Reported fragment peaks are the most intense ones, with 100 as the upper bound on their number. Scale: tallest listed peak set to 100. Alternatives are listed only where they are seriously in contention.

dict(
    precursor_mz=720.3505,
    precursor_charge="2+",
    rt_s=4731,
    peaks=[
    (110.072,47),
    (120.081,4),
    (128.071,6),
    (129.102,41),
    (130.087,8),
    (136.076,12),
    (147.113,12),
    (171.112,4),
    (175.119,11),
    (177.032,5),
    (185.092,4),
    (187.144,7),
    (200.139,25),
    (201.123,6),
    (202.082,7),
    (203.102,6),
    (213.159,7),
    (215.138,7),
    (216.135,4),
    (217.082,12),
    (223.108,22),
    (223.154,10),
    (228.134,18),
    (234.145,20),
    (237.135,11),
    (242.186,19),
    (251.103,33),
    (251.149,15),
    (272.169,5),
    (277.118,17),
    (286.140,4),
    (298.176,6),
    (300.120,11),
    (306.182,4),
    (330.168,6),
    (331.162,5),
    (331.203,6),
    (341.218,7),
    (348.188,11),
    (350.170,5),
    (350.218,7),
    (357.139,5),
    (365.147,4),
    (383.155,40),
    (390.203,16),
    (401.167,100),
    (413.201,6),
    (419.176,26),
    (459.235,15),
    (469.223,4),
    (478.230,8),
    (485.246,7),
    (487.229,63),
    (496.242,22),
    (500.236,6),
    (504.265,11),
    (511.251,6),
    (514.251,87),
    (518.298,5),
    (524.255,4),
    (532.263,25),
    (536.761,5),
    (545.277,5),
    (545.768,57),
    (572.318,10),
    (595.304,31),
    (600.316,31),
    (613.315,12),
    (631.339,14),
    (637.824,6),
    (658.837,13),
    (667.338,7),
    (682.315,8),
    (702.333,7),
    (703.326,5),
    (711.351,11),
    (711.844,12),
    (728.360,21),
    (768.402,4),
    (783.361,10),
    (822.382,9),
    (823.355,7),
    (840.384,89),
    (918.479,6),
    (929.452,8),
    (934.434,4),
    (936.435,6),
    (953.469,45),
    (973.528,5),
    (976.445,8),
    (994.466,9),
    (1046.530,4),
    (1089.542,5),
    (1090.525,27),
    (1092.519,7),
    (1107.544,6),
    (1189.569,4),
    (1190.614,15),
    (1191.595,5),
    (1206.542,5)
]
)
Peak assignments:
y1: 147.113
y2: 234.145
y3: 348.188
y4: 511.251
y6: 682.315
y7: 783.361
y8: 840.384
y9: 953.469
y10: 1090.525
y10 2+: 545.768
y11 2+: 595.304
b2: 251.103
b3: 350.170
b4: 487.229
b5: 600.316
b9: 929.452
b10: 1092.519
b11: 1206.542
y1-H2O: 129.102
y1-NH3: 130.087
y2-H2O: 216.135
y3-NH3: 331.162
y8-H2O: 822.382
y8-NH3: 823.355
y9-NH3: 936.435
y10-H2O 2+: 536.761
b4-H2O: 469.223
a2: 223.108
a4: 459.235
a5: 572.318
p-H2O 2+: 711.351
p-NH3 2+: 711.844
internal IG: 171.112
internal NS: 202.082
internal HI-CO: 223.154
internal VH: 237.135
internal HI: 251.149
internal VHI: 350.218
internal YNS: 365.147
immonium H: 110.072
immonium Y: 136.076
Ranked matches:
1) SYVHIGTGNYNSK - confident, 99%
Theoretical neutral mass: 1438.6841 Da | Mass error: +1.6 ppm | Cleavages seen: 10 of 12 | Precursor neutral mass: 1438.686 Da

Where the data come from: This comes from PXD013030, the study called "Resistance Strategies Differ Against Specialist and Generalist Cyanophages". The sample: organism: Synechococcus; treatment: cyanophage infection. Protein digestion was performed with trypsin. Mass spectrometer Q Exactive, fragmentation HCD.